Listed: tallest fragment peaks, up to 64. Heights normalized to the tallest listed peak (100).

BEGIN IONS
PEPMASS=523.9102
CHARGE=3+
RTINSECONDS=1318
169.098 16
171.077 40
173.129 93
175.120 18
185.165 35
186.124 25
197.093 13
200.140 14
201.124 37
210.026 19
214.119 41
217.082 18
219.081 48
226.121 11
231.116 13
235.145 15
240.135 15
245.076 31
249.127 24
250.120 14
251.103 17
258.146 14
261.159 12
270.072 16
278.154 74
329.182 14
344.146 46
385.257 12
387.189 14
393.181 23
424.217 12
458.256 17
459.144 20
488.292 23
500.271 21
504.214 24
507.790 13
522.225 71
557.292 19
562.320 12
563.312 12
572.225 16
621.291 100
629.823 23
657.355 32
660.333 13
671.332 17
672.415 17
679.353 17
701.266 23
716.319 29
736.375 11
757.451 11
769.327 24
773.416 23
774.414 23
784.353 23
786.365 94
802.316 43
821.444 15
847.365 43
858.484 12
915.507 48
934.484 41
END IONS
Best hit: KEELGNDYVEDMK [99%]
Mods: none; Elemental formula: C66H104N16O26S; Mass error: +3.8 ppm; Explained intensity: 34%; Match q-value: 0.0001; Observed mass: 1568.709 Da
Peak annotations: {"y3^2": 197.093, "b2-H2O": 240.135, "b2": 258.146, "y2": 278.154, "int. VED": 344.146, "b3": 387.189, "y3": 393.181, "b4": 500.271, "y4-H2O": 504.214, "y4": 522.225, "b5": 557.292, "y5": 621.291, "b6": 671.332, "b7-NH3": 769.327, "y6": 784.353, "b7": 786.365}

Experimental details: Sample details: organism: Plasmodium falciparum; strain: NF54; extract: streptavidin pull-down of biotinylated proteins; method: nanoLC-MS/MS Orbitrap Exploris 480 DDA positive mode. Enzymatic digestion was performed using trypsin. The technique used to fragment the peptides was HCD.